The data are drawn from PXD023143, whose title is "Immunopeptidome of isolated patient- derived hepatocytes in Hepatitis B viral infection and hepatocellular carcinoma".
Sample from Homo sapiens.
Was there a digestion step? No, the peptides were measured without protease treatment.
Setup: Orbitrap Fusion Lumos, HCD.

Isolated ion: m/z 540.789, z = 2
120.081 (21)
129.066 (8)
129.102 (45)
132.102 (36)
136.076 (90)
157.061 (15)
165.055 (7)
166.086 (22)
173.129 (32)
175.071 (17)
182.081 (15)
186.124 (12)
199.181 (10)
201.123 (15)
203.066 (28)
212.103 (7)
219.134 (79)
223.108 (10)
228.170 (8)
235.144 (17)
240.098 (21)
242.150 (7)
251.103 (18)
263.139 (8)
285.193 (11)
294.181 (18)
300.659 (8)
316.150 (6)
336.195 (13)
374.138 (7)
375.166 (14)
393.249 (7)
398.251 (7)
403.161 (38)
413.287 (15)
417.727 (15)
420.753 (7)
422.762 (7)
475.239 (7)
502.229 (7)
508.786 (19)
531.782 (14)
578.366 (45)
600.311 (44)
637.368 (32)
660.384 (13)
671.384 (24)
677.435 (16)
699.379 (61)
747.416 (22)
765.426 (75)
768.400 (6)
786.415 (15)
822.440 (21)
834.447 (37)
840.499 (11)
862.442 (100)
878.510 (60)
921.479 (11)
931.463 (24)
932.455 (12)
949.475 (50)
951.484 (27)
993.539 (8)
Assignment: SDLQRVYSI (0.99)
Modified residues: none | Calculated monoisotopic mass: 1079.5611 Da | Bond coverage: 8 of 8 | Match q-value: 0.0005 | Source protein: Nuclear valosin-containing protein-like (NVL, O15381) | Protein positions: 37-45
Peak identities:
132.102 → y1
136.076 → immonium Y
175.071 → a2
201.123 → y2-H2O
203.066 → b2
219.134 → y2
223.108 → YS-CO internal
235.144 → VY-CO internal
242.150 → LQ internal
251.103 → YS internal
263.139 → VY internal
300.659 → b5 2+
316.150 → b3
398.251 → LQR internal
475.239 → b8 2+
531.782 → p-H2O 2+
600.311 → b5
637.368 → y5
671.384 → a6
699.379 → b6
747.416 → y6-H2O
765.426 → y6
834.447 → a7
862.442 → b7
878.510 → y7
921.479 → a8
931.463 → b8-H2O
932.455 → b8-NH3
949.475 → b8
993.539 → y8